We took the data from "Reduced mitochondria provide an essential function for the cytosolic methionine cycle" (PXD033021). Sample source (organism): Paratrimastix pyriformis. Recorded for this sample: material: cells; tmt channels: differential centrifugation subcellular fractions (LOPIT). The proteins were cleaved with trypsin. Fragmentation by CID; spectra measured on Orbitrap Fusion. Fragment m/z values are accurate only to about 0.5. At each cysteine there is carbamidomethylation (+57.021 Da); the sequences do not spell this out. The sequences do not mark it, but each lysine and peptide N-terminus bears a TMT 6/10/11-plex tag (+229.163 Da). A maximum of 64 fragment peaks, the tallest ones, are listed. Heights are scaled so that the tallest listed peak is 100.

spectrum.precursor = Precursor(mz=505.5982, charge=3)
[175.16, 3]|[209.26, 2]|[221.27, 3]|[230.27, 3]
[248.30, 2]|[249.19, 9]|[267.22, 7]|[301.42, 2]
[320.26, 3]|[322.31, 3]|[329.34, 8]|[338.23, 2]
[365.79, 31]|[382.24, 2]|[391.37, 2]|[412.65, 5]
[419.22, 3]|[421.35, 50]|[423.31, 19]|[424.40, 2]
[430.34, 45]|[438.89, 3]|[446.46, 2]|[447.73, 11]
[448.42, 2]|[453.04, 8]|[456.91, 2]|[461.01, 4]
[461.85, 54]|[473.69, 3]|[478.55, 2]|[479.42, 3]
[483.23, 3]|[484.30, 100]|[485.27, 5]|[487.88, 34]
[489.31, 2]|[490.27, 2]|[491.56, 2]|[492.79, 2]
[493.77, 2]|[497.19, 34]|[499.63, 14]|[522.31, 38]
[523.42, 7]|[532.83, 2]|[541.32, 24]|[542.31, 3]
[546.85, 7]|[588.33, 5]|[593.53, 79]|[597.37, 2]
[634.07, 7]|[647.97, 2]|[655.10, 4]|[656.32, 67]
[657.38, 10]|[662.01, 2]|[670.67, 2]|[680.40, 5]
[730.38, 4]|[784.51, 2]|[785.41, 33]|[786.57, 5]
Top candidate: VPDDEHAVTFR
Chance of being right: 0.99
Alternative assignments: none found
Mods: only the fixed ones
Calculated monoisotopic mass: 1513.7728 Da
Error: -0.0 ppm
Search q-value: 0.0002
From protein: ABC transporter F family member 3 (PAPYR_3759, A0ABQ8UMK5)
Precursor neutral mass: 1513.773 Da
Order not fixed by the main ion series: P2-D3
Fragment assignments:
175.16 y1
322.31 y2
329.34 b1
365.79 y6^2+
423.31 y3
424.40 y3 isotope
430.34 y7^2+
453.04 b6-H2O^2+
461.85 b6^2+
487.88 y8^2+
497.19 b7^2+
499.63 prec-H2O^3+
522.31 y4
541.32 b3
542.31 b3 isotope
546.85 b8^2+
593.53 y10^2+ or y5
597.37 b9^2+
656.32 b4
657.38 b4 isotope
730.38 y6
785.41 b5
786.57 b5 isotope